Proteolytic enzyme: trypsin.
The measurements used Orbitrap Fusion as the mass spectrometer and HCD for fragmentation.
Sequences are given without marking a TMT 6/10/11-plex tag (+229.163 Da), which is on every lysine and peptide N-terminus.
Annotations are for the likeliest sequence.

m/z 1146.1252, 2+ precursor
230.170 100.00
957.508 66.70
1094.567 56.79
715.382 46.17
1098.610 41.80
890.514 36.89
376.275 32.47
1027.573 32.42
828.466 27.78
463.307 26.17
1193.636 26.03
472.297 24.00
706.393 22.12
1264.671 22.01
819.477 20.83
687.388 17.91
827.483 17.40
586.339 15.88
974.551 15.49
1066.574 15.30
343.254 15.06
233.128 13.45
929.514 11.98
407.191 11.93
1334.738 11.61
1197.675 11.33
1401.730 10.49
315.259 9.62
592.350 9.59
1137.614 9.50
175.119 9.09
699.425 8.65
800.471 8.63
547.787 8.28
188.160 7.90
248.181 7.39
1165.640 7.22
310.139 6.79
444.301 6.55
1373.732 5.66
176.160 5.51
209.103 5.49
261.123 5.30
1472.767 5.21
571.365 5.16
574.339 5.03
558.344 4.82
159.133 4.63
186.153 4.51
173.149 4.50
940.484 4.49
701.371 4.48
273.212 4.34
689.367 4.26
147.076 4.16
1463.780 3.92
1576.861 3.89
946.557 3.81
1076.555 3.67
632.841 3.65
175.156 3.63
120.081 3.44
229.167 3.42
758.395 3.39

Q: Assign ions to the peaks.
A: 376.275 y1 +K; 463.307 y2 +S; 592.350 y3 +E; 706.393 y4 +N; 819.477 y5 +L; 890.514 y6 +A; 1027.573 y7 +H; 1098.610 y8 +A; 1197.675 y9 +V; 1334.738 y10 +H; 1463.780 y11 +E; 1576.861 y12 +L; 343.254 b1 +L; 472.297 b2 +E; 586.339 b3 +N; 715.382 b4 +E; 828.466 b5 +L; 957.508 b6 +E; 1094.567 b7 +H; 1193.636 b8 +V; 1264.671 b9 +A; 632.841 b9^2; 1401.730 b10 +H; 701.371 b10^2; 1472.767 b11 +A; 574.339 y3-18; 689.367 y4-17; 940.484 b6-17; 1076.555 b7-18; 315.259 a1; 444.301 a2; 558.344 a3; 687.388 a4; 800.471 a5; 929.514 a6; 1066.574 a7; 1165.640 a8; 1373.732 a10; 1137.614 prec-17^2; 209.103 internal AH; 230.170 cleaved tag

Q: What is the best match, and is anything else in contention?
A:
* LENELEHVAHALNESK	almost certain, 99%

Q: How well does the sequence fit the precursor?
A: The theoretical m/z is 1146.1234, which gives an error of +1.5 ppm.

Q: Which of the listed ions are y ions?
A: y1, y2, y3, y4, y5, y6, y7, y8, y9, y10, y11 and y12.

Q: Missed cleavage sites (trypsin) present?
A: No site was missed.

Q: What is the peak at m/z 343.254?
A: Identity of m/z 343.254: b1 - the first residue (L), charge 1+.